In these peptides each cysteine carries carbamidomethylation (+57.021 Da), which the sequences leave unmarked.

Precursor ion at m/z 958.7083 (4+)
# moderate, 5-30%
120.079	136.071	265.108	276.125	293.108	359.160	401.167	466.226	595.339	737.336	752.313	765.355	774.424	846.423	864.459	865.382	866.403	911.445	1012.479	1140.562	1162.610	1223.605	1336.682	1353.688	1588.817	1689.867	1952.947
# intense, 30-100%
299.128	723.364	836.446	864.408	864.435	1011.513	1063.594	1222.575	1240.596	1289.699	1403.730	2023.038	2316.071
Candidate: IGVHDNEVFQTLYYEAMMTGQNPENLIEQYRK as its M+1 isotope
Estimated probability: 35%
Could also be: IGVHDNEVFQTLYYEAMMTGQ(deam)NPENLIEQYRK - 10%
Fragment matches for the leading candidate: 120.079 immonium F | 765.355 b7 | 846.423 b8-H2O | 864.408 b8 | 1063.594 y8 | 1222.575 b11-H2O | 1240.596 b11 | 1289.699 y10 | 1353.688 b12 | 1403.730 y11 | 1588.817 y13 | 1689.867 y14

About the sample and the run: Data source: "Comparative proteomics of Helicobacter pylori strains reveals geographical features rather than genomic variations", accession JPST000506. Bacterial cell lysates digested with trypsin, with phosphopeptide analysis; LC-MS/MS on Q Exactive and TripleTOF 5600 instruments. Protein digestion was performed with trypsin.